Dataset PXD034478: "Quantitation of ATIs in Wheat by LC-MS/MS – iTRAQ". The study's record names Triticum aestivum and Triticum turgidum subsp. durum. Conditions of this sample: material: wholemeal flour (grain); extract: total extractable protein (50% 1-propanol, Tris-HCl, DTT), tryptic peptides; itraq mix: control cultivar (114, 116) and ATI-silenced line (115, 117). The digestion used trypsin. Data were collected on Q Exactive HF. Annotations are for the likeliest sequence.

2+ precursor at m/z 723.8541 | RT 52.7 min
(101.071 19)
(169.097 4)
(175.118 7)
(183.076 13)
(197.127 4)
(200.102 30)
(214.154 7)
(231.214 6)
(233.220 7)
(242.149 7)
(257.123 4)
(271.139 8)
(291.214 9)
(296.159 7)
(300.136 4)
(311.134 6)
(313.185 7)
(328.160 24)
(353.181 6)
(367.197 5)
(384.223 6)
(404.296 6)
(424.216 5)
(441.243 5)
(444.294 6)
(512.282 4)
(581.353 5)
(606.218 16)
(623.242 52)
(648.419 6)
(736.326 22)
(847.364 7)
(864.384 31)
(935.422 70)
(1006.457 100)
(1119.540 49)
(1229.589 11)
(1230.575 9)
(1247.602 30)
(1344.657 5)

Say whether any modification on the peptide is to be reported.
Yes. Present: methylthio (MMTS) blocking on C12.

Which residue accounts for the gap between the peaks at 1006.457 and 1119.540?
Taking the difference yields 113.083, in agreement with leucine or isoleucine (L/I), residue mass 113.084.

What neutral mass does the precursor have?
In daltons, 1445.694, from (m/z − 1.00728) × 2.

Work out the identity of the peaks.
175.118 (y1+ +R); 623.242 (y5+); 736.326 (y6+ +L); 864.384 (y7+ +Q); 935.422 (y8+ +A); 1006.457 (y9+ +A); 1119.540 (y10+ +L); 1247.602 (y11+ +Q); 200.102 (b2+ +AQ); 328.160 (b3+ +Q); 441.243 (b4+ +L); 512.282 (b5+ +A); 606.218 (y5-NH3+); 847.364 (y7-NH3+); 1230.575 (y11-NH3+); 183.076 (b2-NH3+); 311.134 (b3-NH3+); 424.216 (b4-NH3+); 169.097 (internal PA); 214.154 (internal QL-CO); 242.149 (internal QL); 257.123 (internal QQ); 271.139 (internal AAQ); 300.136 (internal PAM); 313.185 (internal QLA); 384.223 (internal QLAA); 101.071 (imm(Q))

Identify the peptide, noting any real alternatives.
1) AQQLAAQLPAMC(mmts)R (near certain)

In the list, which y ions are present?
y1, y5, y6, y7, y8, y9, y10 and y11.

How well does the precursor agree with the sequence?
m/z (calc) = 723.8543; error = -0.3 ppm.